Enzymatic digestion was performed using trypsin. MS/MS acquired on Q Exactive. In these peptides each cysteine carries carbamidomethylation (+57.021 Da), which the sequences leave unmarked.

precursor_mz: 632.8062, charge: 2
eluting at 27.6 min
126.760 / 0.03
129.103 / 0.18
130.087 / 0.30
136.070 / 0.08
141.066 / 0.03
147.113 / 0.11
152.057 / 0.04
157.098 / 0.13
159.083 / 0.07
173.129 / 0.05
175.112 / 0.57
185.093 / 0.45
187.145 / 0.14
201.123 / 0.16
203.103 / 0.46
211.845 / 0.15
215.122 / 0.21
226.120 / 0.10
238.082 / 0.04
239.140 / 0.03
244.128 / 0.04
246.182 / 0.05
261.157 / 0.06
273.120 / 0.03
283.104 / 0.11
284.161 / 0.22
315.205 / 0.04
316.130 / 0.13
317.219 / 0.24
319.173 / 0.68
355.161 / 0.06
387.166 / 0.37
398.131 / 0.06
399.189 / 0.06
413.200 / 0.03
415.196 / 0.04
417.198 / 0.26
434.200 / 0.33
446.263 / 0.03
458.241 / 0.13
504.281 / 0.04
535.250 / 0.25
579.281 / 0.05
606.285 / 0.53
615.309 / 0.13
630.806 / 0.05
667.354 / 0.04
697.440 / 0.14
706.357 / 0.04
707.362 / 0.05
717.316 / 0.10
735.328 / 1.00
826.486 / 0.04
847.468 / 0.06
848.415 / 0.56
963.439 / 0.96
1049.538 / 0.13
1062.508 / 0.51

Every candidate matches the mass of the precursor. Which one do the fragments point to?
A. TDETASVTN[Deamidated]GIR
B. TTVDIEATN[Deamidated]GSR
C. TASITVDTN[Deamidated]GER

B, which is TTVDIEATN[Deamidated]GSR.

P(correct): 0.99
Peaks accounted for: 173.129 internal TV-CO, 185.093 b2-H2O, 201.123 internal TV, 203.103 b2, 284.161 b3-H2O, 319.173 y3, 399.189 b4-H2O, 417.198 b4, 434.200 y4, 535.250 y5, 606.285 y6, 717.316 y7-H2O, 735.328 y7, 848.415 y8, 963.439 y9, 1062.508 y10